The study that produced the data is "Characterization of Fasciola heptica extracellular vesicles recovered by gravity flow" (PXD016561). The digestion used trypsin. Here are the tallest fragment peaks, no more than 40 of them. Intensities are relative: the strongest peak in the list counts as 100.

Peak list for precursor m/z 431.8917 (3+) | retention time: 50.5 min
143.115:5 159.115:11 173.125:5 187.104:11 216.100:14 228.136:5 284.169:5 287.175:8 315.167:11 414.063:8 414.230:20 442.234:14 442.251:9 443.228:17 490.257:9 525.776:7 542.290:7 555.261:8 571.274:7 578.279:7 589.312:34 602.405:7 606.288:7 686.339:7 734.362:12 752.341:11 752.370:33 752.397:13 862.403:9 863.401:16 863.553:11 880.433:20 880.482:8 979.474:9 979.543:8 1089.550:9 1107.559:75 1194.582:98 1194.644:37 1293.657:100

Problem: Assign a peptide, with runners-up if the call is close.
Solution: VSGAVQYFTGHK
Confidence: firm, 99%

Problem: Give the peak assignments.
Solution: a2 at 159.115; SGA internal at 216.100; VQ internal at 228.136; y2 at 284.169; b4 at 315.167; b5 at 414.230; y4 at 442.234; y8^2 at 490.257; y9^2 at 525.776; b6 at 542.290; y5 at 589.312; y6-H2O at 734.362; y6 at 752.370; y7-NH3 at 863.401; y7 at 880.433; y10-H2O at 1089.550; y10 at 1107.559; y11 at 1194.582; parent at 1293.657

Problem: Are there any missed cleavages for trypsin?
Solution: No.

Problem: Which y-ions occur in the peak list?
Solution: y2, y4, y5, y6, y7, y8, y9, y10 and y11.

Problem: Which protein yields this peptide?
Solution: Heterotrimeric guanine nucleotide-binding protein beta subunit (D915_006172, A0A2H1C5U3), residues 245 to 256.

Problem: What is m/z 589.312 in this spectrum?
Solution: m/z: 589.312 | Ion: y5 | Description: the last 5 residues (FTGHK), charge 1+